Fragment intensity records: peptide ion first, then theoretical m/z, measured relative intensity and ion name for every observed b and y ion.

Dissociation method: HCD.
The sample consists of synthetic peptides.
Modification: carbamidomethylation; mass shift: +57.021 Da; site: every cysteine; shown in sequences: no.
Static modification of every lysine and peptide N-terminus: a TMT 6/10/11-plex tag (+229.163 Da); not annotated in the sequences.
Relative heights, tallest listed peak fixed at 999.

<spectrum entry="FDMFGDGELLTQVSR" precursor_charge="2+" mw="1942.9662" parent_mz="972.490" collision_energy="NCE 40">
<mz_array>175.119 262.151 361.219 377.239 489.278 492.266 559.296 590.326 623.306 703.410 770.374 816.494 827.396 942.423 945.536 999.444 1002.558 1117.585 1128.487 1174.606 1241.571 1321.675 1354.655 1452.715 1567.742 1769.862</mz_array>
<intensity_array>320 90 70 200 70 999 50 80 290 70 160 170 90 290 20 170 599 40 450 90 130 60 30 140 30 10</intensity_array>
<label>"y1" "y2" "y3" "b1" "y4" "b2" "y10^2" "y5" "b3" "y6" "b4" "y7" "b5" "b6" "y8" "b7" "y9" "y10" "b8" "y11" "b9" "y12" "b10" "y13" "y14" "b14"</label>
</spectrum>

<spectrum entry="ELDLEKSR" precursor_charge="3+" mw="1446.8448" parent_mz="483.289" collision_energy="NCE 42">
<mz_array>175.119 262.151 310.208 359.213 374.729 431.271 472.297 488.785 545.327 587.324 593.858 619.409 700.408 748.451 829.450 861.536 976.562 1089.646</mz_array>
<intensity_array>440 70 220 380 40 869 200 50 150 999 70 20 130 20 90 20 40 20</intensity_array>
<label>"y1" "y2" "y3^2" "b1" "y4^2" "y5^2" "b2" "y6^2" "y7^2" "b3" "b6^2" "y3" "b4" "y4" "b5" "y5" "y6" "y7"</label>
</spectrum>

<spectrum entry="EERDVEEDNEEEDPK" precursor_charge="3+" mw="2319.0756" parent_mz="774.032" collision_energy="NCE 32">
<mz_array>237.168 322.682 359.213 376.276 380.195 429.730 473.328 488.255 494.251 558.772 588.355 616.286 673.307 717.398 737.828 759.383 802.350 846.441 866.871 916.921 924.384 972.911 975.483 981.442 987.494 1089.526 1116.537 1204.553 1231.564 1333.596 1474.650 1561.707 1847.762</mz_array>
<intensity_array>50 10 30 50 110 10 999 20 70 60 80 519 70 80 170 40 210 70 120 20 929 10 30 20 20 100 10 20 30 20 10 10 20</intensity_array>
<label>"y2^2" "b3^2" "b1" "y1" "b4^2" "b5^2" "y2" "b2" "b6^2" "b7^2" "y3" "b8^2" "b9^2" "y4" "b10^2" "b4" "b11^2" "y5" "b12^2" "y13^2" "b13^2" "b14^2" "y6" "y14^2" "b6" "y7" "b7" "y8" "b8" "y9" "b10" "y11" "b13"</label>
</spectrum>

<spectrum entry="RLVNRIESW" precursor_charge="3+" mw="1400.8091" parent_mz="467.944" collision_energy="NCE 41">
<mz_array>193.639 205.097 250.181 292.129 299.716 356.737 386.271 434.788 491.330 555.851 598.424 599.367 690.357 712.467 804.400 903.468 1016.552</mz_array>
<intensity_array>577 999 77 423 230 461 154 269 154 115 115 77 77 653 269 192 230</intensity_array>
<label>"b1^2" "y1" "b2^2" "y2" "b3^2" "b4^2" "b1" "b5^2" "b6^2" "b7^2" "b3" "b8^2" "y5" "b4" "y6" "y7" "y8"</label>
</spectrum>

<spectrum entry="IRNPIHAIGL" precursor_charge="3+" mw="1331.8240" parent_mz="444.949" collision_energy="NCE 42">
<mz_array>132.102 189.123 250.181 307.203 343.254 355.729 412.271 480.801 499.355 516.319 613.398 710.451 823.535</mz_array>
<intensity_array>210 140 130 280 50 460 999 929 50 100 60 50 270</intensity_array>
<label>"y1" "y2" "b2^2" "b3^2" "b1" "b4^2" "b5^2" "b6^2" "b2" "b7^2" "b3" "b4" "b5"</label>
</spectrum>

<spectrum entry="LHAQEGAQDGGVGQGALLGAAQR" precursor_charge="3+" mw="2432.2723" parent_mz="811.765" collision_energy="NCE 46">
<mz_array>175.119 240.660 276.179 303.178 340.208 343.254 374.215 404.729 433.240 445.252 468.759 480.313 502.273 532.788 551.350 590.301 615.357 618.812 647.323 679.409 728.441 799.478 808.451 856.500 865.473 936.510 984.559 1041.580 1064.569 1140.648 1179.596 1236.617 1254.691</mz_array>
<intensity_array>400 390 130 60 470 729 100 240 669 70 160 999 360 40 599 60 210 30 30 230 120 60 140 180 130 90 30 150 20 10 20 10 30</intensity_array>
<label>"y1" "b2^2" "b3^2" "y2" "b4^2" "b1" "y3" "b5^2" "b6^2" "y4" "b7^2" "b2" "y5" "b8^2" "b3" "b9^2" "y6" "b10^2" "b11^2" "b4" "y7" "y8" "b5" "y9" "b6" "b7" "y10" "y11" "b8" "y12" "b9" "b10" "y14"</label>
</spectrum>

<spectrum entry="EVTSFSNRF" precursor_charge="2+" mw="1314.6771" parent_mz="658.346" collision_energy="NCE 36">
<mz_array>166.086 322.187 359.213 436.230 458.281 523.262 559.329 575.806 646.361 670.331 757.363 793.429 858.410 880.461 957.479 994.504</mz_array>
<intensity_array>60 100 999 70 549 130 470 799 969 140 220 619 559 430 809 290</intensity_array>
<label>"y1" "y2" "b1" "y3" "b2" "y4" "b3" "b8^2" "b4" "y5" "y6" "b5" "y7" "b6" "y8" "b7"</label>
</spectrum>

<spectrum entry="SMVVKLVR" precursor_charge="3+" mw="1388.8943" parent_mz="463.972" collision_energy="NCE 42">
<mz_array>175.119 274.187 317.202 387.271 422.303 448.243 471.837 502.322 537.357 547.311 558.864 646.380 744.529 843.598 942.666</mz_array>
<intensity_array>839 60 170 90 30 320 30 999 110 430 210 200 30 30 20</intensity_array>
<label>"y1" "y2" "b1" "y3" "y5^2" "b2" "y6^2" "b5^2" "y7^2" "b3" "b6^2" "b4" "y4" "y5" "y6"</label>
</spectrum>

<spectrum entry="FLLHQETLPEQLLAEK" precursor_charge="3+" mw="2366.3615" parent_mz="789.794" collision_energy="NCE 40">
<mz_array>370.736 376.276 377.239 434.766 490.323 499.287 505.318 549.811 576.355 603.407 606.353 689.440 719.401 740.466 783.430 802.524 868.524 930.582 997.567 1059.625 1098.615 1156.677 1211.699</mz_array>
<intensity_array>250 370 190 430 509 360 310 190 579 999 40 400 10 440 10 150 90 50 110 40 70 140 40</intensity_array>
<label>"b4^2" "y1" "b1" "b5^2" "b2" "b6^2" "y2" "b7^2" "y3" "b3" "b8^2" "y4" "b10^2" "b4" "b11^2" "y5" "b5" "y6" "b6" "y7" "b7" "y8" "b8"</label>
</spectrum>

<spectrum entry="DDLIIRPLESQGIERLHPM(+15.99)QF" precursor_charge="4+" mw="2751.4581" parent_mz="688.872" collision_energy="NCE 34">
<mz_array>166.086 294.145 345.197 441.180 460.224 478.292 538.233 573.308 647.882 655.704 691.398 693.398 739.085 755.427 771.436 783.938 820.447 840.480 905.001</mz_array>
<intensity_array>45 57 45 34 79 68 136 45 91 159 23 91 999 11 23 57 45 11 23</intensity_array>
<label>"y1" "y2" "b1" "y3" "b2" "b6^2" "y4" "b3" "b9^2" "b15^3" "b10^2" "b16^3" "b17^3" "b11^2" "b18^3" "b12^2" "b19^3" "b13^2" "b14^2"</label>
</spectrum>

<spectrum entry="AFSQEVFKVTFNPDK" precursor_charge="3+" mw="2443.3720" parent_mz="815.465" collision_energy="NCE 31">
<mz_array>301.207 376.276 448.276 491.303 535.308 588.355 663.366 698.405 702.398 703.924 747.940 777.458 792.409 798.464 826.992 849.467 871.998 891.477 929.019 950.514 955.543 977.546 999.059 1035.059 1038.546 1049.583 1072.593 1395.804 1494.872 1553.909 1742.988</mz_array>
<intensity_array>230 999 130 50 80 649 70 529 310 110 549 180 220 410 160 250 230 220 729 410 50 20 150 619 80 210 200 40 30 30 20</intensity_array>
<label>"b1" "y1" "b2" "y2" "b3" "y3" "b4" "b8^2" "y4" "y8^2" "b9^2" "y9^2" "b5" "b10^2" "y10^2" "y5" "b11^2" "b6" "b12^2" "y6" "y12^2" "b13^2" "y13^2" "b14^2" "b7" "y7" "y14^2" "b8" "b9" "y9" "b11"</label>
</spectrum>